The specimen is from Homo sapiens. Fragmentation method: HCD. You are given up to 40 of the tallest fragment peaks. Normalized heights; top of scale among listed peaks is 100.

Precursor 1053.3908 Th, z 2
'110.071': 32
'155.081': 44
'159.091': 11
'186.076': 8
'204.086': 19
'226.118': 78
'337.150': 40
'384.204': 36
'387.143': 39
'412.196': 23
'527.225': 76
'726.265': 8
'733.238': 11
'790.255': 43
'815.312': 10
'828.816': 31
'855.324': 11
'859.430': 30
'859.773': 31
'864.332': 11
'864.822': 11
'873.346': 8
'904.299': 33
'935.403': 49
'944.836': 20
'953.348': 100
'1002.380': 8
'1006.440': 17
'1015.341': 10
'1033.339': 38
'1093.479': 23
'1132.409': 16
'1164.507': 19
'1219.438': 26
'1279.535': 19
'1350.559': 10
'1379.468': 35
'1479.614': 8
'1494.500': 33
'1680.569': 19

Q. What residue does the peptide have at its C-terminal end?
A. C, that is, cysteine.

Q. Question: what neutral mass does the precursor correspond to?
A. The value is 2104.767 Da, the product of (m/z − 1.00728) and 2.

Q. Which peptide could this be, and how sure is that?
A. EAPGAWDC[Carbamidomethyl]SVENGGC[Carbamidomethyl]EHAC[Carbamidomethyl]
Confidence: 99%

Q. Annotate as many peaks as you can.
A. 387.14 [y(3)+ +HAC[Carbamidomethyl]], 733.24 [y(6)+ +GC[Carbamidomethyl]E], 790.26 [y(7)+ +G], 904.30 [y(8)+ +N], 1033.34 [y(9)+ +E], 1132.41 [y(10)+ +V], 1219.44 [y(11)+ +S], 1379.47 [y(12)+ +C[Carbamidomethyl]], 1494.50 [y(13)+ +D], 1680.57 [y(14)+ +W], 953.35 [y(17)++ +PGA], 1015.34 [y(9)-H2O+], 944.84 [y(17)-NH3++], 337.15 [b(4)-H2O+], 155.08 [internal PG], 226.12 [internal APG], 412.20 [internal PGAW], 527.23 [internal PGAWD], 110.07 [H immonium], 159.09 [W immonium]